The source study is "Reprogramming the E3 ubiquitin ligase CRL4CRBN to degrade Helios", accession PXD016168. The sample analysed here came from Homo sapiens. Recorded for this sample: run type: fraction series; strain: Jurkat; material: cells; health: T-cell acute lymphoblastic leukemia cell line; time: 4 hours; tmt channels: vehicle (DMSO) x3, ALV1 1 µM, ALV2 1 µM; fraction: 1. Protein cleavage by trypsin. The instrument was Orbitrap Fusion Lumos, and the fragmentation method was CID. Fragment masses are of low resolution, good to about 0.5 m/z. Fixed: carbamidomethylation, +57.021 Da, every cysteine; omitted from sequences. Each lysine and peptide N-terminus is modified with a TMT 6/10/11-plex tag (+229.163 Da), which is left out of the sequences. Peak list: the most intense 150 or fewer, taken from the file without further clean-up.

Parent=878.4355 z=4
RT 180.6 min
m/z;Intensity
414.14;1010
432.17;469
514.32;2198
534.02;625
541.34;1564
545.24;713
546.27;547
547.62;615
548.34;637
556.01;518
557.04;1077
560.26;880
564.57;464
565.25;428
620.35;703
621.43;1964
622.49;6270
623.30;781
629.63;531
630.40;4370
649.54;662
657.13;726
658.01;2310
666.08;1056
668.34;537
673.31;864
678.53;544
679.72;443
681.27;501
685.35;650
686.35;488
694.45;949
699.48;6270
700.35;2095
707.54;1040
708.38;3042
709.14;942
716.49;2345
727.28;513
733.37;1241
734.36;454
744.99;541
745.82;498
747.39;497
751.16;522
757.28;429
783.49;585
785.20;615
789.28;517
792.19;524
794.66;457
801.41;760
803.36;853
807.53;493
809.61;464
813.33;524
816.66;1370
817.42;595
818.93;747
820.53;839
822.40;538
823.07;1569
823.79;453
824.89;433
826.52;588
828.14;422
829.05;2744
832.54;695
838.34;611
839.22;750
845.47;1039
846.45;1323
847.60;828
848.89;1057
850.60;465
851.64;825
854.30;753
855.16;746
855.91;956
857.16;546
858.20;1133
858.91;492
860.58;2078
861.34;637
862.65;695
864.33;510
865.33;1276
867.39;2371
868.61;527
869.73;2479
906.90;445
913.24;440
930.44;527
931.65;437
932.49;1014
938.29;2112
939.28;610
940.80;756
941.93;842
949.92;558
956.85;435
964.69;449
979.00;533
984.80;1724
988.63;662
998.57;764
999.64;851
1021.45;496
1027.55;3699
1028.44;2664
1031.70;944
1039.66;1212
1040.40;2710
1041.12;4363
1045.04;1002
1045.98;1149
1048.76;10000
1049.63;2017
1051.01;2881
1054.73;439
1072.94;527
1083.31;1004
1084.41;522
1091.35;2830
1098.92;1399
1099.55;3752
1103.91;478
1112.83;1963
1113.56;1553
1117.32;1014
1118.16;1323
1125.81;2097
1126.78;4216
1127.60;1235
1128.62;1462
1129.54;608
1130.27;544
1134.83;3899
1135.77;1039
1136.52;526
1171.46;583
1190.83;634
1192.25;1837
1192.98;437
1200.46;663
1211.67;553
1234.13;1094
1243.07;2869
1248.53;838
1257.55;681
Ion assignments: y3 432.17, b3 541.34, y4 560.26, b10²⁺ 622.49, y10²⁺ 630.40, y5 673.31, b5 699.48, b5 13C 700.35, b12²⁺ 708.38, y6 801.41, b15²⁺ 855.91, b7 867.39, y7 930.44, b8 998.57, y8 1027.55, y8 13C 1028.44, y18²⁺ 1048.76, b19²⁺ 1083.31, b20²⁺ 1126.78, y9 1128.62, y9 13C 1129.54, y20²⁺ 1134.83, b21²⁺ 1192.25
Call: TPIGTPAMNMATPTPGHIM[Oxidation]SMTPEQLQAWR (favoured); TPIGTPAMNMATPTPGHIMSM[Oxidation]TPEQLQAWR (outside chance)
Protein: Splicing factor 3B subunit 1 (SF3B1, O75533)
Observed mass: 3509.713 Da